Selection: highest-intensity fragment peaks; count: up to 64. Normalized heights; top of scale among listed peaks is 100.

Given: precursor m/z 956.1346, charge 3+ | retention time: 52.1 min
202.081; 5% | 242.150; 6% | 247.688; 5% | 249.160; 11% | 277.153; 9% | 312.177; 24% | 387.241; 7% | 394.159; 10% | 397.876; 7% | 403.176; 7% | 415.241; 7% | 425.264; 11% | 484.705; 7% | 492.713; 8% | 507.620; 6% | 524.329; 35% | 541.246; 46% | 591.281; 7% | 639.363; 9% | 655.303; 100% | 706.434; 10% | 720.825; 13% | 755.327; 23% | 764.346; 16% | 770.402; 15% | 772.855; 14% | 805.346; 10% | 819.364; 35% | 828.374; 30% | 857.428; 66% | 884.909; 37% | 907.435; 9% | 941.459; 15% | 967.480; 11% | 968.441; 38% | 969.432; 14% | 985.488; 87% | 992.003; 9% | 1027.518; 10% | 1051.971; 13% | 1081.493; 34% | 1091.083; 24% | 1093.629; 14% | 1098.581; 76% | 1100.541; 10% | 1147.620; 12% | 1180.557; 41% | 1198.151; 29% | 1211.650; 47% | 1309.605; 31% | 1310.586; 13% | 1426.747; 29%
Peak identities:
  242.150 internal QL
  249.160 internal YL-CO
  277.153 internal YL
  312.177 y2
  403.176 b7(2+)
  425.264 y3
  484.705 b8(2+)
  524.329 y4
  541.246 b9(2+)
  639.363 y5
  655.303 b11(2+)
  720.825 b12(2+)
  755.327 b13-H2O(2+)
  764.346 b13(2+)
  770.402 y6
  805.346 b7
  819.364 b14-H2O(2+)
  828.374 b14(2+)
  857.428 y7
  884.909 b15(2+)
  941.459 b16(2+)
  967.480 y8-H2O
  985.488 y8
  1081.493 b9
  1098.581 y9
  1180.557 b10
  1211.650 y10
  1309.605 b11
  1426.747 y12
Call: DLAHC[Carbamidomethyl]HAYLVEMSQLLQSMDVLHR [high]
Modified residues: carbamidomethylation on C5
Elemental formula: C123H196N36O37S3
Monoisotopic mass: 2865.3724 Da
Error: +3.3 ppm
Cleavages seen: 16 of 23
Protein: Oxysterol-binding protein-related protein 3 (OSBPL3, Q9H4L5)
Location: 225-248
Observed mass: 2865.382 Da
Residues whose order the peaks leave open: D1-A7, H23-R24

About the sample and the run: Species sampled: Homo sapiens. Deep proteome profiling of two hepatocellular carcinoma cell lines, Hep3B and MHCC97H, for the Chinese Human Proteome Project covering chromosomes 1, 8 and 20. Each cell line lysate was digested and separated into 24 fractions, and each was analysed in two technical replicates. The sample: run type: fraction series; strain: Hep3B; material: cells; health: hepatocellular carcinoma; method: Q Exactive, data-dependent LC-MS/MS; fraction: fraction 17. Peptides were fragmented with HCD.